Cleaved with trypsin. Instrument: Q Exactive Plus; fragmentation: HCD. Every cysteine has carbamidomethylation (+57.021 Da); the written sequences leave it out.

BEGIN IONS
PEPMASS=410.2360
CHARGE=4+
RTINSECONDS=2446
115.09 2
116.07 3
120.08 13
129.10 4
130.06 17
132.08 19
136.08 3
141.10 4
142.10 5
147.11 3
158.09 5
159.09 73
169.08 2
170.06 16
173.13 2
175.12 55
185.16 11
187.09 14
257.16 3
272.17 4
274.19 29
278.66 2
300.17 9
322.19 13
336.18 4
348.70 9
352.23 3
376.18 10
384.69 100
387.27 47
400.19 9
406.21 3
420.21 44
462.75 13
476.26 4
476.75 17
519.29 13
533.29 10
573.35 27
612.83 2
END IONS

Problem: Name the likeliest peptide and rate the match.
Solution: RQDRPN(deam)AILWLVR
Assignment confidence: 0.95

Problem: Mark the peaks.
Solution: y1-17 (158.09), Imm-W (159.09), y1 (175.12), y2-17 (257.16), internal-LW-28 (272.17), y2 (274.19), y4-17^2 (278.66), internal-LW (300.17), b6-17^2 (376.18), b6^2 (384.69), y3 (387.27), b3 (400.19), b7^2 (420.21), b8^2 (476.75), b9^2 (533.29), y4 (573.35)

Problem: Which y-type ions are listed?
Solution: y1, y2, y3 and y4.

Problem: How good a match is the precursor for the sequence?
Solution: Since the calculated m/z is 410.2363, the error works out to -0.8 ppm.